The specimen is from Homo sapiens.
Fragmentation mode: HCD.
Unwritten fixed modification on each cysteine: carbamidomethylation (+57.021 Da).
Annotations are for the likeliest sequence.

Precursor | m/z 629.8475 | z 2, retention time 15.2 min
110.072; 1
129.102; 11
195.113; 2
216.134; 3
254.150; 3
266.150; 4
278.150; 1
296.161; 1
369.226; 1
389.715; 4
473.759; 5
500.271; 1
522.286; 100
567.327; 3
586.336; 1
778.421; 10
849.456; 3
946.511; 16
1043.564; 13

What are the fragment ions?
369.23 y3 +PPR, 567.33 y5 +PT, 778.42 y7 +PN, 389.72 y7++, 849.46 y8 +A, 946.51 y9 +P, 473.76 y9++, 1043.56 y10 +P, 522.29 y10++, 586.34 y11++ +K, 216.13 b2 +SK, 296.16 b3-NH3, 195.11 internal PP, 266.15 internal PPA

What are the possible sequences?
SKPPAPNPTPPR (high, 99%)

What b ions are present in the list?
b2.

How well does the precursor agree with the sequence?
Against the calculated m/z of 629.8488, the error is -2.0 ppm.